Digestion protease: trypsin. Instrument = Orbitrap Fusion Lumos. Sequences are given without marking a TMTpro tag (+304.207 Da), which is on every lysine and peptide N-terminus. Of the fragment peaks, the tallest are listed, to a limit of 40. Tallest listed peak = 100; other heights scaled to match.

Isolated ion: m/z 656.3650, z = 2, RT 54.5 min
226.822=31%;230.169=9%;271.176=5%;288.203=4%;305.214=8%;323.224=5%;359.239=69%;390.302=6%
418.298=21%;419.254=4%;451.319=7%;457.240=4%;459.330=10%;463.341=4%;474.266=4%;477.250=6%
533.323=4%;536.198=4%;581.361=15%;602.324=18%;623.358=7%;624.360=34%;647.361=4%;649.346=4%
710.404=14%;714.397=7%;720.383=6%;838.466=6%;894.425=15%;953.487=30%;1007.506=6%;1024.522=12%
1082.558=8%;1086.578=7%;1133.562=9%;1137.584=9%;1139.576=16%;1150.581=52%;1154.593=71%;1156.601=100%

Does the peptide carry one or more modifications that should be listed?
The answer is no.

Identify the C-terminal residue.
Arginine, i.e. R.

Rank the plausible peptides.
- LYEQDALR | confident

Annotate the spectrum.
y2 +LR 288.203
y3 +A 359.239
y4 +D 474.266
y5 +Q 602.324
y7 +YE 894.425
b1 +L 418.298
b2 +Y 581.361
b3 +E 710.404
b4 +Q 838.466
b5 +D 953.487
b6 +A 1024.522
y2-NH3 271.176
y4-NH3 457.240
b6-NH3 1007.506
a1 390.302
precursor-H2O^2 647.361
internal-YEQD 536.198
cleaved tag 305.214

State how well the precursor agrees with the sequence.
The theoretical m/z is 656.3650, which gives an error of 0.0 ppm.